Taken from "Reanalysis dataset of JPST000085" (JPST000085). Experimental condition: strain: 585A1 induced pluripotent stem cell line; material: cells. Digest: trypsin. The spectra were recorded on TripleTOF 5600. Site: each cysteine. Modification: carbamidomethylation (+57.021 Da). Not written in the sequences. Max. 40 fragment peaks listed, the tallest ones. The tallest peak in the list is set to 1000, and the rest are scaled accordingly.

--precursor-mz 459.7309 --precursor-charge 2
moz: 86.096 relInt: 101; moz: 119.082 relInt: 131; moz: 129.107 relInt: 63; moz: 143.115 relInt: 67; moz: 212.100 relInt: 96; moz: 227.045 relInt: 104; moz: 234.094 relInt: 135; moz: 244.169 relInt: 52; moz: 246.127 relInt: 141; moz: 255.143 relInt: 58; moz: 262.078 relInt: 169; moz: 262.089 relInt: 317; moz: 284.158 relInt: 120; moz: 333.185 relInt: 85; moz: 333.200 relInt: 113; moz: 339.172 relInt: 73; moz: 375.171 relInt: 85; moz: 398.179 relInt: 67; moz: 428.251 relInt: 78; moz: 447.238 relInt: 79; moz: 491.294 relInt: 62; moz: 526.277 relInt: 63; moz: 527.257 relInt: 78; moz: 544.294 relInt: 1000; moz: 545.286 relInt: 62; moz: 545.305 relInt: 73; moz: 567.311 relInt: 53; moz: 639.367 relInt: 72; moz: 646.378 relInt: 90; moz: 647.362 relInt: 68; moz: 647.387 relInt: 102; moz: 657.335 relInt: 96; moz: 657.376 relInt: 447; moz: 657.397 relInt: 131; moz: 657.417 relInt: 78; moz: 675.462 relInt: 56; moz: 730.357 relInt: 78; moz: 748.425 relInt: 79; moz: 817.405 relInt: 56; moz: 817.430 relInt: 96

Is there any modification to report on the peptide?
No, none to report.

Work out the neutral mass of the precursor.
A neutral mass of 917.447 Da follows from (m/z − 1.00728) × 2.

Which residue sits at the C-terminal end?
K, lysine.

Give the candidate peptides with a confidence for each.
TCIPNWK
Chance of being right: 98%

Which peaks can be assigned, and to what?
y4 = 544.29; y5 = 657.38; b2 = 262.09; a2 = 234.09; y2 = 333.20; Imm-L/I = 86.10; b3 = 375.17; y3 = 447.24; y4-17 = 527.26; y4-18 = 526.28; y6 = 817.41

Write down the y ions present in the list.
y2, y3, y4, y5 and y6.

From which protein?
Sortilin-related receptor (SORL1, Q92673), residues 1483 to 1489.